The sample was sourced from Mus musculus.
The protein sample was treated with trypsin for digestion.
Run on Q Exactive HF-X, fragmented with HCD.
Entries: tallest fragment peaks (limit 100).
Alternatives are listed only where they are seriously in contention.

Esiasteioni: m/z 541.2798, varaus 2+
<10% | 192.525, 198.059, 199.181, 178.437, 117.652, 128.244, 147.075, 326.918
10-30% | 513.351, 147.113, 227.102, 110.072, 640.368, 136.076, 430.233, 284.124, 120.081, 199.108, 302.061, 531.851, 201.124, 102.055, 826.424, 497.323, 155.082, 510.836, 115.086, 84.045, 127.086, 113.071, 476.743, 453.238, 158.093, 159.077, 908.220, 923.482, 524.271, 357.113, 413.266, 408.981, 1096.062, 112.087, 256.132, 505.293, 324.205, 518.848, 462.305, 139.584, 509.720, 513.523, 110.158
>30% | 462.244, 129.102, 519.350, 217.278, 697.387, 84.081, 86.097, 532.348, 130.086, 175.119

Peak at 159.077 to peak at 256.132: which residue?
Observed 97.055, residue mass 97.053, matched to proline (P).

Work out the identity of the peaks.
147.113 y1 +K, 430.233 y4 +GPE, 640.368 y6 +PL, 697.387 y7 +G, 826.424 y8 +E, 923.482 y9 +P, 462.244 y9++, 159.077 b2 +TG, 256.132 b3 +P, 129.102 y1-H2O, 130.086 y1-NH3, 453.238 y9-H2O++, 284.124 internal GPE, 84.045 immonium E-H2O, 84.081 immonium K-NH3, 86.097 immonium L/I, 102.055 immonium E

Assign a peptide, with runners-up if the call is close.
TGPEGPLGPEK
Confidence in the match: secure
Alternative assignments: none in contention

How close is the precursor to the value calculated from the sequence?
Calculated m/z: 541.2798; error: -0.1 ppm.

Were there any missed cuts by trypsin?
Missed sites: 0.